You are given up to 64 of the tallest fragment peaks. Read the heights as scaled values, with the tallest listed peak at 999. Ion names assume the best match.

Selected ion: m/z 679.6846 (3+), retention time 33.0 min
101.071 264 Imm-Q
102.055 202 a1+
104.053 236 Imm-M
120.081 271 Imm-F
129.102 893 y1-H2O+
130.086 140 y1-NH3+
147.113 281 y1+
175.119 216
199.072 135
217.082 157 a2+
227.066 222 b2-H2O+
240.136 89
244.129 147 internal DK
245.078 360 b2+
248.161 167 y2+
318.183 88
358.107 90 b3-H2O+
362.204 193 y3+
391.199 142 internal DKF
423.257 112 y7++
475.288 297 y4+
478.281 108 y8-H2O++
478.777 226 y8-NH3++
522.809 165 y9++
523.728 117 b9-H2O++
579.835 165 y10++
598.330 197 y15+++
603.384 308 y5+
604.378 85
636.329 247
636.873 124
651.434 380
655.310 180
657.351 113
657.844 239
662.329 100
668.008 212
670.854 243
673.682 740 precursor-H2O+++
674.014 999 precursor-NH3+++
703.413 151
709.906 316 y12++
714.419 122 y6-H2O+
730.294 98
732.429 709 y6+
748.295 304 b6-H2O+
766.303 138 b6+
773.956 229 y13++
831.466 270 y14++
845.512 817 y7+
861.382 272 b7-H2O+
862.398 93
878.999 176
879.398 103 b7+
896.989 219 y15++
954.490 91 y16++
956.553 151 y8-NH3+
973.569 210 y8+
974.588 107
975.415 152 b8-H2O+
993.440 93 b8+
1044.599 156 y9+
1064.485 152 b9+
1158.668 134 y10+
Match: EDMDKFLNAQLEKLNTK
Confidence: near certain, 99%
Molecular formula: C88H145N23O30S; Monoisotopic mass: 2036.0248 Da; Bond coverage: 16 of 16; Organism: Methanococcus maripaludis; Measured neutral mass: 2036.032 Da; Order not shown by the fragments: none

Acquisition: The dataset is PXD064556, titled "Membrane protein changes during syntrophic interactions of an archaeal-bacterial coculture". Species listed for the study: Nitratidesulfovibrio vulgaris str. Hildenborough and Methanococcus maripaludis S2. The proteins were cleaved with trypsin. The instrument was Orbitrap Exploris 480, and the fragmentation method was HCD.